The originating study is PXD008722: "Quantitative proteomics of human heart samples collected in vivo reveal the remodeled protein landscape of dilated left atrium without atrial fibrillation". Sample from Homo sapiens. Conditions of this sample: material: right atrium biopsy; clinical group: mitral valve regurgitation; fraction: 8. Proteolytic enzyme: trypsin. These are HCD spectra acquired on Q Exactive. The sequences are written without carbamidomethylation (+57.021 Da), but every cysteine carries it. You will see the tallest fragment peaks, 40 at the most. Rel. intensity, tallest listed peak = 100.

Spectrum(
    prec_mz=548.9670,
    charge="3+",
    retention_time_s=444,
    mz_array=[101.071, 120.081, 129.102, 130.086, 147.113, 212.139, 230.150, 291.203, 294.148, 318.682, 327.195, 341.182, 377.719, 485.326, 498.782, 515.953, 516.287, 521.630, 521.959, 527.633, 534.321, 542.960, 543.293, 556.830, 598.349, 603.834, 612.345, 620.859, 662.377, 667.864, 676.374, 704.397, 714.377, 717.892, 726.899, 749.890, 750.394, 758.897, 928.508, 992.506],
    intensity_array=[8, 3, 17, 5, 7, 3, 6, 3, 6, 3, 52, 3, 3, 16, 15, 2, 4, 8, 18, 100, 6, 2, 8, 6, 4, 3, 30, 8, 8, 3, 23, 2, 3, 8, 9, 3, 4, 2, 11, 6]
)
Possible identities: {"RRKPDTIEVQQM[Oxidation]K": "99%"}
Molecular formula: C68H121N23O22S
Share of listed intensity explained: 74%
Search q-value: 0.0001
Observed mass: 1643.879 Da
Fragment matches:
- imm(Q), 101.07
- y1-H2O, 129.10
- y1-NH3, 130.09
- y1, 147.11
- y2-CH4SO, 230.15
- y2, 294.15
- b5-NH3++, 318.68
- b5++, 327.20
- internal-KPD, 341.18
- b6++, 377.72
- b8++, 498.78
- parent-CH4SO+++, 527.63
- parent-H2O+++, 542.96
- parent-NH3+++, 543.29
- b10-NH3++, 603.83
- b10++, 612.35
- b11-NH3++, 667.86
- b11++, 676.37
- y6-CH4SO, 714.38
- b12++, 749.89
- b12++ isotope, 750.39
- y8-CH4SO, 928.51
- y8, 992.51